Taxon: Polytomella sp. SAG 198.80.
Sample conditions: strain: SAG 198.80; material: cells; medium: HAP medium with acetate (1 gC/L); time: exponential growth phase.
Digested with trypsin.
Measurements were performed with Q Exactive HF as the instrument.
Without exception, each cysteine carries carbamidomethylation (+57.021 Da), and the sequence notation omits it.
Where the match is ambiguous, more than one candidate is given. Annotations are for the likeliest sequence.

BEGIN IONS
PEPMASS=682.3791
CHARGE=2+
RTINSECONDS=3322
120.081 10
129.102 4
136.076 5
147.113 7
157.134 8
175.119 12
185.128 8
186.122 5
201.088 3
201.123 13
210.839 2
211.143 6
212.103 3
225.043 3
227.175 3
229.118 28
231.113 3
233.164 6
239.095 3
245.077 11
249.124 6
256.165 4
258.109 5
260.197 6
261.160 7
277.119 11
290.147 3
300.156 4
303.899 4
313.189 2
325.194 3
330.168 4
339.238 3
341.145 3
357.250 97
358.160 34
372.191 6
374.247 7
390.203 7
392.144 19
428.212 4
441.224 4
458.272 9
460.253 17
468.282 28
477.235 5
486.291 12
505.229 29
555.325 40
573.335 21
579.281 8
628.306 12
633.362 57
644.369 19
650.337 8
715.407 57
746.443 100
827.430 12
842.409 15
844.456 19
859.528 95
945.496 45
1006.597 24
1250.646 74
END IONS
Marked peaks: 147.113 -> y1, 260.197 -> y2, 357.250 -> y3, 486.291 -> y4, 633.362 -> y5, 746.443 -> y6, 859.528 -> y7, 1006.597 -> y8, 229.118 -> b2, 358.160 -> b3, 505.229 -> b4, 129.102 -> y1-H2O, 339.238 -> y3-H2O, 468.282 -> y4-H2O, 201.123 -> a2, 330.168 -> a3, 477.235 -> a4, 211.143 -> int. PL, 227.175 -> int. II, 233.164 -> int. FI-CO, 245.077 -> int. DE, 249.124 -> int. EF-CO, 261.160 -> int. FI, 277.119 -> int. EF, 372.191 -> int. EFI-H2O, 390.203 -> int. EFI, 392.144 -> int. DEF, 120.081 -> imm(F)
Peptide matches: {"IDEFIIFEPLK": "very high, 99%"}
Mods: none | Theoretical neutral mass: 1362.7435 Da | Precursor mass error: +0.1 ppm | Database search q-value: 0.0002 | From protein: Clp ATPase C-terminal domain-containing protein (PPAR00522_LOCUS362, A0A7S0YD48) | Position in protein: 47-57 | Neutral mass: 1362.744 Da